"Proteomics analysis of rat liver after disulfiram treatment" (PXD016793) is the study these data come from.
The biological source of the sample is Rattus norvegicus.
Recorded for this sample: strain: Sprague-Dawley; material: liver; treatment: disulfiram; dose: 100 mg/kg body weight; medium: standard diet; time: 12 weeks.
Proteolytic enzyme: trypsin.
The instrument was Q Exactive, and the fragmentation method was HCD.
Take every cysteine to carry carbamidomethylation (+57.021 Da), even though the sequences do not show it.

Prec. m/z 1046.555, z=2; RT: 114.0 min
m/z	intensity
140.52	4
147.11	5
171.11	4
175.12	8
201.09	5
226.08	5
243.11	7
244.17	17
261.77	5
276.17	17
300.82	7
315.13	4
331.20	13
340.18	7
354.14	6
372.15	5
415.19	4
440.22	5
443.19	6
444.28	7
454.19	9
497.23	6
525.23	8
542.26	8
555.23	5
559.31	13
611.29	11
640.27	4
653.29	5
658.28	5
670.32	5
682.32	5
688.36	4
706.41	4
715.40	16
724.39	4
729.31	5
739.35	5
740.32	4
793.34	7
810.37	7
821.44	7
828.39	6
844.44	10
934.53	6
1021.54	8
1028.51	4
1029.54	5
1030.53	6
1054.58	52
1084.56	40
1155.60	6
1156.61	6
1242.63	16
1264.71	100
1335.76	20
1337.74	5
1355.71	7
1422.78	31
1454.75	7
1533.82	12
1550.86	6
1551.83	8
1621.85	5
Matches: {"VAENGAQSAPLPLEGVDISPK": 0.99}
Elemental formula: C91H150N24O32; Matched intensity: 60%; Bond coverage: 13 of 20; Protein: Peptidyl-prolyl cis-trans isomerase FKBP4 (Fkbp4, Q9QVC8); Organism: Rattus norvegicus; Precursor neutral mass: 2091.095 Da
Peaks accounted for:
147.11 y1
244.17 y2
331.20 y3
444.28 y4
559.31 y5
715.40 y7
844.44 y8
1054.58 y10
1264.71 y12
1335.76 y13
1422.78 y14
1550.86 y15
171.11 b2
542.26 b6
670.32 b7
828.39 b9
1533.82 b16
454.19 b5-NH3
525.23 b6-NH3
653.29 b7-NH3
739.35 b8-H2O
740.32 b8-NH3
810.37 b9-H2O
201.09 int(AE)
243.11 int(NGA)
315.13 int(AEN)
340.18 int(PLE)
372.15 int(AENG)
Looks chimeric with: IKHPTYCYEMNM[Oxidation]VVLSAPAVESELSPR (3+, m/z 1046.51): y1 175.12, y6 688.36, y10 1084.56, y11 1155.60, y12 1242.63